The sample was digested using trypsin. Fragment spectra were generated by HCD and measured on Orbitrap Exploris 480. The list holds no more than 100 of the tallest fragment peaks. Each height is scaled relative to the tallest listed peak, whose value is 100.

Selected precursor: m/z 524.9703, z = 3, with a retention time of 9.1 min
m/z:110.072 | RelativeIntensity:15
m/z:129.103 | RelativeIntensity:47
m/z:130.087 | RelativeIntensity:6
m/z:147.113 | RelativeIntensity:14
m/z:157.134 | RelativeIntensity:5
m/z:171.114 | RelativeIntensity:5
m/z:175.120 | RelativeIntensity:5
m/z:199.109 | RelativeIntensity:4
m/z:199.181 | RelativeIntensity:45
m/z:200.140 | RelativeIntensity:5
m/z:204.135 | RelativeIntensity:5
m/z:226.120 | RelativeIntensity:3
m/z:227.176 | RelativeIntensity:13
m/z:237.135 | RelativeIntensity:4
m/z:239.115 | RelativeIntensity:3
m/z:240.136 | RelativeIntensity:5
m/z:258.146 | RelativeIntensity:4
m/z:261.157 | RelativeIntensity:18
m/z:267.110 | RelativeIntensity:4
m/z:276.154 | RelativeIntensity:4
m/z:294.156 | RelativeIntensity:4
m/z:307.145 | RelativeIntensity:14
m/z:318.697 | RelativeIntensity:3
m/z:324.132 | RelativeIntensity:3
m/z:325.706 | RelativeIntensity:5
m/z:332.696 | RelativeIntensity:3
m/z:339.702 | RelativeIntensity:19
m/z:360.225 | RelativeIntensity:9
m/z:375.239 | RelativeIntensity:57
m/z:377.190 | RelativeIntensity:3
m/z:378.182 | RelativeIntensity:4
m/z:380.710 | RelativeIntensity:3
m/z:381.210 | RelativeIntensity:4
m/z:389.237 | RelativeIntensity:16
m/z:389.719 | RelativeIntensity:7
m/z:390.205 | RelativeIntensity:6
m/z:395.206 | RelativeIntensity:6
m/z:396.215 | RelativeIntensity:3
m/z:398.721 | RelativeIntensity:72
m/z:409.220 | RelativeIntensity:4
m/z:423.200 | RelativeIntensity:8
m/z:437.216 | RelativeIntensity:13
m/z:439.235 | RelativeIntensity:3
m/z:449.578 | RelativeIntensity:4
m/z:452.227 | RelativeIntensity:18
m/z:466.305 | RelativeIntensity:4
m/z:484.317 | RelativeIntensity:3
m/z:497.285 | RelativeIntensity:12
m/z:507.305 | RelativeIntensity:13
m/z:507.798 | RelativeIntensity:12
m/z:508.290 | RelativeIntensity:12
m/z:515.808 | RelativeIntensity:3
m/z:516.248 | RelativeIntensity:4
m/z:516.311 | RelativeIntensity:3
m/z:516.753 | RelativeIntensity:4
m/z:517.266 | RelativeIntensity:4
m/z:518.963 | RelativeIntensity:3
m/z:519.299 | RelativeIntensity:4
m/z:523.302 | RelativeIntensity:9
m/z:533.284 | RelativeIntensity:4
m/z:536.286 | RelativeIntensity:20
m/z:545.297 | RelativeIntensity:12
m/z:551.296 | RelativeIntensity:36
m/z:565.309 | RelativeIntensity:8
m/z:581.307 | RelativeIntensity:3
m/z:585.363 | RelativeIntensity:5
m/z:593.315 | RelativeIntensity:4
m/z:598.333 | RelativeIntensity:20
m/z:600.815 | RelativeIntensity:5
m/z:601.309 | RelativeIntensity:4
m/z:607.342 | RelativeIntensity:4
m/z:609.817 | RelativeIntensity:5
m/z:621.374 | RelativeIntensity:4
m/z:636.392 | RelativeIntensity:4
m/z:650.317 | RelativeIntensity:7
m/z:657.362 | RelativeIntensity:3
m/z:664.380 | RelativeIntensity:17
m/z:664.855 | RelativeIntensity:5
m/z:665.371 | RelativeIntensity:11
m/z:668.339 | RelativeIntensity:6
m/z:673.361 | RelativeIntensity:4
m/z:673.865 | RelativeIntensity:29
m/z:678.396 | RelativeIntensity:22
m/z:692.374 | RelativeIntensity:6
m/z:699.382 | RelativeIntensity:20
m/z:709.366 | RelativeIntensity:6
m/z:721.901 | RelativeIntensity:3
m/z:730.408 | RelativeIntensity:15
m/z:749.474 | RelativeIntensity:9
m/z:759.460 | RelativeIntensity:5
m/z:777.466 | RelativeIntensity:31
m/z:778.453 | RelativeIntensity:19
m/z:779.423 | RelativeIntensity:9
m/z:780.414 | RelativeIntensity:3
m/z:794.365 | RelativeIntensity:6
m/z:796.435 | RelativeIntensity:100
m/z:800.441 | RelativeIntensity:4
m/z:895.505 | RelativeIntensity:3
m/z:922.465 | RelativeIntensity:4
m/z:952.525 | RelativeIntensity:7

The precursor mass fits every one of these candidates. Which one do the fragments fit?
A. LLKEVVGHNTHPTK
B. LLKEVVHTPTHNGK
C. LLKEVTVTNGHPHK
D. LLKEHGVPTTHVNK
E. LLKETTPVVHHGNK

(D)

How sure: 0.99
Fragment ions: 796.44 y7, 398.72 y7^2, 129.10 y1-H2O, 199.18 a2, 777.47 b7, 673.87 y12^2, 678.40 b6, 536.29 y10-H2O^2, 699.38 y6, 598.33 y5, 339.70 b6^2, 452.23 int KEHG, 261.16 y2, 389.24 b7^2, 110.07 imm(H), 730.41 y13^2, 147.11 y1, 437.22 int PTTH, 227.18 b2, 545.30 y10^2, 508.29 int LKEH, 497.29 y4, 749.47 a7, 360.23 y3, 423.20 int EHGV, 389.72 y7-H2O^2, 952.53 y9, 130.09 y1-NH3, 395.21 int KEH, 390.21 y7-NH3^2, 240.14 int KE-H2O, 600.82 y11-H2O^2, 171.11 int PT-CO, 609.82 y11^2, 664.86 y12-H2O^2, 759.46 b7-H2O, 449.58 y12^3, 466.31 b4-H2O, 199.11 int PT, 621.37 b5, 294.16 int HGV, 519.30 parent-H2O^3 M+1, 267.11 int EH, 601.31 y11-NH3^2, 237.14 int HV, 607.34 b11^2, 258.15 int KE, 484.32 b4, 518.96 parent-H2O^3, 324.13 int EHG, 439.24 int TTHV, 239.12 int TH, 581.31 y5-NH3, 721.90 y13-NH3^2, 895.51 y8